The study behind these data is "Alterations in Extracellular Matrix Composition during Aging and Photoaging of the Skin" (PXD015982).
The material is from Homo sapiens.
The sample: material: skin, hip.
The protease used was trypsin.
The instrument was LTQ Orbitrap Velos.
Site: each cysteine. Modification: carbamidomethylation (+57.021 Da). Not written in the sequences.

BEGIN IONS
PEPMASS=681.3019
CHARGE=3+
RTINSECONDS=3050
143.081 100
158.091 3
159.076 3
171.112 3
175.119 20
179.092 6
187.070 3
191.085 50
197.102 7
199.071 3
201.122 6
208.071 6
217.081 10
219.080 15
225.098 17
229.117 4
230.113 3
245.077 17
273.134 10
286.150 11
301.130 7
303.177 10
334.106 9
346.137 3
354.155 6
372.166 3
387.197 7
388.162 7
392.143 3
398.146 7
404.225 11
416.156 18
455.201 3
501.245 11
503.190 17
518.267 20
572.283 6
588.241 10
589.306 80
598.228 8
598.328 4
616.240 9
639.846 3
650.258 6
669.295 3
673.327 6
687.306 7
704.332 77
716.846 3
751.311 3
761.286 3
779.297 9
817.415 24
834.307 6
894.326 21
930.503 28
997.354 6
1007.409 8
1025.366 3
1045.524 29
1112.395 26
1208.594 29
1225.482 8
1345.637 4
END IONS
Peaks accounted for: 158.091 y1-NH3 | 159.076 int(DA-CO) | 175.119 y1 | 187.070 int(DA) | 191.085 a2 | 197.102 int(SH-CO) | 201.122 int(DL-CO) | 217.081 int(DE-CO) | 219.080 b2 | 225.098 int(SH) | 229.117 int(DL) | 230.113 int(TQ) | 245.077 int(DE) | 273.134 int(HY-CO) | 286.150 y2-NH3 | 301.130 int(HY) | 303.177 y2 | 334.106 b3 | 354.155 int(FSH-H2O) | 372.166 int(FSH) | 387.197 y3-NH3 | 388.162 int(SHY) | 392.143 int(DEF) | 404.225 y3 | 416.156 int(HYD) | 501.245 y4-NH3 | 503.190 int(SHYD) | 518.267 y4 | 572.283 y5-NH3 | 589.306 y5 | 673.327 y11++ | 687.306 y6-NH3 | 704.332 y6 | 716.846 y12++ | 817.415 y7 | 834.307 b7 | 930.503 y8 | 1045.524 y9 | 1112.395 b9 | 1208.594 y10 | 1225.482 b10 | 1345.637 y11
Interpretation: SMDEFSHYDLLDANTQR
Match probability: 99%
Precursor error: -0.4 ppm
Explained intensity: 74%
Bonds covered: 14 of 16
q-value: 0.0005
Observed mass: 2040.884 Da
Peptide ends: one end was not made by the enzyme